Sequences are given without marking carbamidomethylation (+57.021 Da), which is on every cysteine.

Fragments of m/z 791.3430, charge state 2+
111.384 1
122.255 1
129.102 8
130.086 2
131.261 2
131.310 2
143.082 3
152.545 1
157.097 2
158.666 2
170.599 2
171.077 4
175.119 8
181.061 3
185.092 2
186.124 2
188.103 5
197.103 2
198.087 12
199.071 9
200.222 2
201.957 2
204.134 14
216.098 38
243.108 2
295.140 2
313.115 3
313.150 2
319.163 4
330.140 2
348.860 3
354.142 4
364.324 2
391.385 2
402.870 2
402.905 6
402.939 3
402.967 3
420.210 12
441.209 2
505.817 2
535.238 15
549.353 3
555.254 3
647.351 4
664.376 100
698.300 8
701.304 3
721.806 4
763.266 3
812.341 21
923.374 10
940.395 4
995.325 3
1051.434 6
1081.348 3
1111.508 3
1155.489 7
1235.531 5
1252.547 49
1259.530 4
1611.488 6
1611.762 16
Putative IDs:
#1 NTNPSQQNYDTDGK (near certain)
Mods: none
Matched intensity: 54%
Cleavages seen: 10 of 13
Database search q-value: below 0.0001
Organism: Schistosoma mansoni
Observed mass: 1580.671 Da
Stretches of unproven order: N1-T2, S5-Q6, G13-K14
Fragment assignments:
y2 204.134
y3 319.163
y4 420.210
y5 535.238
y6 698.300
y7 812.341
y8 940.395
y10 1155.489
y11 1252.547
b2 216.098
b3 330.140
y1-H2O 129.102
y1-NH3 130.086
y2-H2O 186.124
y8-NH3 923.374
y9-NH3 1051.434
y11-NH3 1235.531
b2-H2O 198.087
b2-NH3 199.071
b3-NH3 313.115
a2 188.103
int PS-CO 157.097
int PS 185.092
int QN 243.108
int TNP-H2O 295.140
int TNP 313.150
int PSQQ 441.209
int PSQQN 555.254

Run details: This sample is of Schistosoma mansoni origin. Digestion was done with trypsin.